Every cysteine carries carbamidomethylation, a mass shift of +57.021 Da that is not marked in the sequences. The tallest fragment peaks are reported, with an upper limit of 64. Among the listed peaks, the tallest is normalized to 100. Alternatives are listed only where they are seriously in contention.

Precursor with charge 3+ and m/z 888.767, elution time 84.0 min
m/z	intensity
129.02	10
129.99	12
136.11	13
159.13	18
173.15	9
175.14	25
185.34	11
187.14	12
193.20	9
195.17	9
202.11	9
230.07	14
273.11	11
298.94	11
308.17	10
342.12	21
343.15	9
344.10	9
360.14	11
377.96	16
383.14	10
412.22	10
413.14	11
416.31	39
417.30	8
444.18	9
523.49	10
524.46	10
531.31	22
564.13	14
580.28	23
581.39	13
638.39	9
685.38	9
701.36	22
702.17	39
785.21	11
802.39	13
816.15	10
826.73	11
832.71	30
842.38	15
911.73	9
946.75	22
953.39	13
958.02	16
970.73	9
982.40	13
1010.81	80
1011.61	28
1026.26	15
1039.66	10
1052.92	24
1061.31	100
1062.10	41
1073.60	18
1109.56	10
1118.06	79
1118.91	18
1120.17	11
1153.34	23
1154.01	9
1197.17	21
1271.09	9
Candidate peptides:
* ASNSAITGAIDFDGRDINSLDDGALR 99%
Formula: C110H178N34O43; Backbone bonds with an ion: 13 of 25; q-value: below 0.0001; Protein's organism: Mycolicibacterium smegmatis; Measured neutral mass: 2663.279 Da
Peak assignments: 159.13 b_2+, 175.14 y_1+, 273.11 b_3+, 342.12 b_4-H2O+, 360.14 b_4+, 413.14 b_5-H2O+, 416.31 y_4+, 417.30 y_4+ isotope, 531.31 y_5+, 685.38 b_8-NH3+, 701.36 y_13++, 832.71 y_15++, 946.75 y_17++, 953.39 b_19++, 1010.81 y_19++, 1061.31 y_20++, 1073.60 y_10+, 1153.34 y_22++

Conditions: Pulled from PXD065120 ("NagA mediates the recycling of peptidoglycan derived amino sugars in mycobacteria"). Source species: Mycolicibacterium smegmatis. The sample: material: whole cells; medium: Middlebrook 7H9; time: mid-exponential phase (OD600 0.8); genotype: wild type. enzyme=trypsin. The mass spectrometer used for acquisition was Orbitrap Fusion. MS2 resolution: low (0.5 m/z tolerance).